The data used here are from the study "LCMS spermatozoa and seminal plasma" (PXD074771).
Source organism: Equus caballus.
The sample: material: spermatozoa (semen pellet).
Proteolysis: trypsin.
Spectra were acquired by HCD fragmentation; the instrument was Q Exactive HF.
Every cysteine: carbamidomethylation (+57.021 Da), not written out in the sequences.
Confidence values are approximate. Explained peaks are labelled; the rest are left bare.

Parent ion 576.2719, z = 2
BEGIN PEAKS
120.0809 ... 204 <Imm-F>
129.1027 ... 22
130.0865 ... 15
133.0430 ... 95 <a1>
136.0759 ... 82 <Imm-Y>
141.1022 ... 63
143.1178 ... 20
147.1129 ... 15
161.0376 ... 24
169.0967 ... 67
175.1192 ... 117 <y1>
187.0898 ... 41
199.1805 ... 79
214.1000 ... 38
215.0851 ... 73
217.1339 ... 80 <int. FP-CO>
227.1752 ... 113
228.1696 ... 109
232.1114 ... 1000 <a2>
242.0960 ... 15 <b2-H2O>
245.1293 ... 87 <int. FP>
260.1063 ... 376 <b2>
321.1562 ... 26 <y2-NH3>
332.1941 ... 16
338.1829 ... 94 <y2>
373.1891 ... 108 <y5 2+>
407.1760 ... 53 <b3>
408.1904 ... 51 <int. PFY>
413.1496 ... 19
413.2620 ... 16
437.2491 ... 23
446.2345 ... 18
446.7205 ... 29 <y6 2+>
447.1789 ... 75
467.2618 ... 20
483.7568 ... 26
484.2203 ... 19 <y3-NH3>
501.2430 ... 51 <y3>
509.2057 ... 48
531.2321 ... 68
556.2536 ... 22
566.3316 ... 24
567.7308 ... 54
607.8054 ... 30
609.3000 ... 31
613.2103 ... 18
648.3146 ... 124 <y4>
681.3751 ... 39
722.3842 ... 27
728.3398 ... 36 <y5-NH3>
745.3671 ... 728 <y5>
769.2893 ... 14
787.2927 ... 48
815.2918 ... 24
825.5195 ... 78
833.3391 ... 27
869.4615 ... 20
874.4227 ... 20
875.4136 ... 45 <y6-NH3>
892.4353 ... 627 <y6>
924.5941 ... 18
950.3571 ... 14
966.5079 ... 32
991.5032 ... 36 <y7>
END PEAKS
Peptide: CVFPFYYR
Posterior probability: 0.99
Could also be: -
Mods: only the fixed ones
Monoisotopic mass: 1150.5270 Da
Backbone bonds with an ion: 7 of 7
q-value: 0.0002
Source protein: Binder of sperm protein homolog 1 (BSPH1, F7BI87)
Position in protein: 38-45
Precursor neutral mass: 1150.529 Da
Stretches of unproven order: none